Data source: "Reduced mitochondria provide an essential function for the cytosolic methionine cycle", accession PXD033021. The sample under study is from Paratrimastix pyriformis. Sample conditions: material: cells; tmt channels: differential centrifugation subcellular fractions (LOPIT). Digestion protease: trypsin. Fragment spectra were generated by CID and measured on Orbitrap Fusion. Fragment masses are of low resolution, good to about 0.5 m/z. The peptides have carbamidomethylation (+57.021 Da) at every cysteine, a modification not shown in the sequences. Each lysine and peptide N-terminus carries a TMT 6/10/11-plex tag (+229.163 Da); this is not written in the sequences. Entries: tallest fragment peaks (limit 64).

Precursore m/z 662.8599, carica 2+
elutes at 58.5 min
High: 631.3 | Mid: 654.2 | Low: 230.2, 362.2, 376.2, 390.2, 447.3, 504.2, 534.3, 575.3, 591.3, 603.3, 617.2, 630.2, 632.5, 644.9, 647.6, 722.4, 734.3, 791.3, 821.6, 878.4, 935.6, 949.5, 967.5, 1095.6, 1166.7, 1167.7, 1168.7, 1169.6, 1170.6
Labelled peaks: 376.2 (y1), 447.3 (y2), 534.3 (y3), 591.3 (y4), 722.4 (y5), 821.6 (y6), 390.2 (b1), 504.2 (b2), 603.3 (b3), 734.3 (b4), 791.3 (b5), 878.4 (b6), 949.5 (b7), 362.2 (a1), 575.3 (a3), 654.2 (parent-H2O²⁺)
ID: CNVMGSAK
Est. probability: 0.99
Precursor mass error: +0.6 ppm | Intensity explained: 32% | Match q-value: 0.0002 | Source protein: Methionine synthase (PAPYR_5128, A0ABQ8UIL1) | Location: 387-394 | Taxon: Paratrimastix pyriformis | Precursor neutral mass: 1323.705 Da